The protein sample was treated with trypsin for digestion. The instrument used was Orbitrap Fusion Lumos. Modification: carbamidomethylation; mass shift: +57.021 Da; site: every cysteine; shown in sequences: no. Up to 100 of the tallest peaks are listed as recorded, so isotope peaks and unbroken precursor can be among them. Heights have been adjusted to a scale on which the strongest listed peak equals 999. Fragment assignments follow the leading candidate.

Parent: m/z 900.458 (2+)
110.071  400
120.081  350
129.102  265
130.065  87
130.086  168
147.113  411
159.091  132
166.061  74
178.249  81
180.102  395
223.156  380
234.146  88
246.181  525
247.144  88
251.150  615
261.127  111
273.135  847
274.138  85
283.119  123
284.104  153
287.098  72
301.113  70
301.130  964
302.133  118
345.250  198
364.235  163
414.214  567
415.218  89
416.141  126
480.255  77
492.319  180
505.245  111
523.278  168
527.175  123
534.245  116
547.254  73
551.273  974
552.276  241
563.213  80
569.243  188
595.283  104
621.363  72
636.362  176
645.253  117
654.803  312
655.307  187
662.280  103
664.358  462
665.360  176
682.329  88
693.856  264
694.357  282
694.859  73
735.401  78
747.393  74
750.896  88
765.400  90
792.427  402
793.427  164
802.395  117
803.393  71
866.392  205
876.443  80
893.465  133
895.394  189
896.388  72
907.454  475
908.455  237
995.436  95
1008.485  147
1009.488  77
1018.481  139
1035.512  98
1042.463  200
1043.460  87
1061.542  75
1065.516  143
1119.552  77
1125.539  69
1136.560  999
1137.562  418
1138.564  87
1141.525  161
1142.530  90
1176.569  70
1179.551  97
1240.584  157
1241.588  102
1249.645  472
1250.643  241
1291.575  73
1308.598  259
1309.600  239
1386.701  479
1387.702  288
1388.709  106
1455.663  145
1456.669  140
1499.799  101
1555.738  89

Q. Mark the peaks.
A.
- y1 +K, 147.113
- y2 +V, 246.181
- y3 +V, 345.250
- y4 +F, 492.319
- y5 +E, 621.363
- y6 +N, 735.401
- y7 +G, 792.427
- y8 +N[+0.9840], 907.454
- y9 +Q, 1035.512
- y10 +T, 1136.560
- y11 +I, 1249.645
- y12 +H, 1386.701
- y12++, 693.856
- y13 +I, 1499.799
- b2 +NW, 301.130
- b3 +I, 414.214
- b4 +H, 551.273
- b5 +I, 664.358
- b6 +T, 765.400
- b7 +Q, 893.465
- b8 +N[+0.9840], 1008.485
- b9 +G, 1065.516
- b10 +N, 1179.551
- b11 +E, 1308.598
- b11++, 654.803
- b12 +F, 1455.663
- y1-H2O, 129.102
- y1-NH3, 130.086
- y9-NH3, 1018.481
- b2-H2O, 283.119
- b2-NH3, 284.104
- b4-NH3, 534.245
- b6-H2O, 747.393
- b7-NH3, 876.443
- b11-NH3, 1291.575
- a2, 273.135
- a4, 523.278
- a5, 636.362
- int. IH-CO, 223.156
- int. FV, 247.144
- int. IH, 251.150
- int. N[+0.9840]GN, 287.098
- int. QN[+0.9840]G, 301.113
- int. IHI, 364.235
- int. N[+0.9840]GNE, 416.141
- int. HITQ, 480.255
- H immonium, 110.071
- F immonium, 120.081
- W immonium, 159.091
- a2 M+1, 274.138
- b2 M+1, 302.133
- b3 M+1, 415.218
- b4 M+1, 552.276
- b11++ M+1, 655.307
- b5 M+1, 665.360
- y12++ M+1, 694.357
- y12++ M+2, 694.859
- y7 M+1, 793.427
- y8 M+1, 908.455
- b8 M+1, 1009.488
- y10 M+1, 1137.562
- y10 M+2, 1138.564
- y11 M+1, 1250.643
- b11 M+1, 1309.600
- y12 M+1, 1387.702
- y12 M+2, 1388.709
- b12 M+1, 1456.669

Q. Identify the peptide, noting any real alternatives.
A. NWIHITQN[+0.9840]GNEFVVK [confident, 99%]

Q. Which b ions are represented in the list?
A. b2, b3, b4, b5, b6, b7, b8, b9, b10, b11 and b12.